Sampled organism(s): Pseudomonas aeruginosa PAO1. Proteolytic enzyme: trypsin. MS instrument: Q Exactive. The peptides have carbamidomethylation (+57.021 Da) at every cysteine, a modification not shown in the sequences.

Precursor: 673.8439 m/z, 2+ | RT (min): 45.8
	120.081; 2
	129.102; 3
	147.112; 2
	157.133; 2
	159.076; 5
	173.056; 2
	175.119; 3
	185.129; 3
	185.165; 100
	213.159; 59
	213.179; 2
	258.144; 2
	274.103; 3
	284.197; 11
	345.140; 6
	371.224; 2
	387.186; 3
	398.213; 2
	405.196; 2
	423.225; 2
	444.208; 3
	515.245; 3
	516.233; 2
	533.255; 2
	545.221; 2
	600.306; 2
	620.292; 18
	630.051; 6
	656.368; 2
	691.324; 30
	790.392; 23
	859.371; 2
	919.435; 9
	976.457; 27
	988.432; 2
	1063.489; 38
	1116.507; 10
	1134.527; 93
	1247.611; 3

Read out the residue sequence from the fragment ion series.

Neutral mass 1345.673 Da (precursor m/z 673.8439, 2+).

y ions: C-terminus first, starting mass water plus a proton (19.018):
y1 147.112: +128.094 = K
y3 405.196: +258.084 = possibly E + E
y4 533.255: +128.059 = Q
y5 620.292: +87.037 = S
y6 691.324: +71.032 = A
y7 790.392: +99.068 = V
y8 919.435: +129.043 = E
y9 976.457: +57.022 = G
y10 1063.489: +87.032 = S
y11 1134.527: +71.038 = A
y12 1247.611: +113.084 = L/I
MH+ exceeds the last y ion by 99.07, corresponding to V

With a proton (1.007) as the starting point, the b ladder from the N-terminus reads:
b2 213.159: +212.152 = possibly L/I + V
b3 284.197: +71.038 = A

These singly charged ions give only part of the sequence: VLASGEVASQ<258.084>K. L stands for leucine or isoleucine, which have the same mass.

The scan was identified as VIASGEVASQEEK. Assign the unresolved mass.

258.084 = EE (calculated 258.085)
The whole peptide comes to 1345.673 Da, against 1345.673 measured.

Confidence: 0.99
Interpreted peaks:
129.102,y1-H2O
147.112,y1
157.133,internal IA-CO
159.076,internal AS
185.129,internal IA
185.165,a2
213.159,b2
258.144,y2-H2O
274.103,internal SGE
284.197,b3
345.140,internal SQE
387.186,y3-H2O
405.196,y3
515.245,y4-H2O
516.233,y4-NH3
533.255,y4
620.292,y5
691.324,y6
790.392,y7
919.435,y8
976.457,y9
1063.489,y10
1116.507,y11-H2O
1134.527,y11
1247.611,y12